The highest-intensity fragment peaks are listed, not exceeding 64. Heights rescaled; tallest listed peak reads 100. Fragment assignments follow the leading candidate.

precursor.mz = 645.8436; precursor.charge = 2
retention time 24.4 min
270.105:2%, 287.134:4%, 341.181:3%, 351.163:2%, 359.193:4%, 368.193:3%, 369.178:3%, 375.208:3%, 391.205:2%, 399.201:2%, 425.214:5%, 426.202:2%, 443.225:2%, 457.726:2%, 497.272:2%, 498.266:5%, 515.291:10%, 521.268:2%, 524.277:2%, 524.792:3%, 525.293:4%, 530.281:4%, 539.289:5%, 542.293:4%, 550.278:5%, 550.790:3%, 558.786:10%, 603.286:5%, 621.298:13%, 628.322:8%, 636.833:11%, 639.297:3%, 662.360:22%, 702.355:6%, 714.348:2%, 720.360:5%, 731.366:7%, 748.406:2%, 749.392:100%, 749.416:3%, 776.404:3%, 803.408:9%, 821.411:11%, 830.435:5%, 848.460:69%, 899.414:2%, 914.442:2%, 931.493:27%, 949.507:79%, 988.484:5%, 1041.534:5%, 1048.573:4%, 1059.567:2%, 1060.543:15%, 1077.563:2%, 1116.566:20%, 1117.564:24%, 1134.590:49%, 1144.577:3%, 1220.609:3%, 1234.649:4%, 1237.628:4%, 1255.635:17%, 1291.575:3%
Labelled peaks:
359.193 y3 +PDK
515.291 y4 +R
662.360 y5 +F
749.392 y6 +S
848.460 y7 +V
949.507 y8 +T
1077.563 y9 +Q
539.289 y9^2
1134.590 y10 +G
443.225 b5
542.293 b6 +V
776.404 b8 +SF
1144.577 b11 +RPD
341.181 y3-H2O
498.266 y4-NH3
931.493 y8-H2O
1059.567 y9-H2O
1060.543 y9-NH3
530.281 y9-H2O^2
1116.566 y10-H2O
1117.564 y10-NH3
558.786 y10-H2O^2
425.214 b5-H2O
426.202 b5-NH3
524.277 b6-H2O
636.833 parent-H2O^2
287.134 int. GQT
391.205 int. SFR
Sequence: GVGQTVSFRPDK, 99%
Elemental formula: C56H91N17O18 | Precursor error: -0.1 ppm | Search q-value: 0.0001 | Residues the ladder does not order: G1-V2, P10-D11

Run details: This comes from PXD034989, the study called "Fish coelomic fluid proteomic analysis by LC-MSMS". Whole fluids stacked on NuPAGE gel and in-gel trypsin digested; HPLC fractions digested in solution. nanoLC on Aurora C18 column with 120 min (fluids) or 40 min (fractions) gradient, timsTOF Pro PASEF DDA. Protease: trypsin. The mass spectrometer was timsTOF Pro.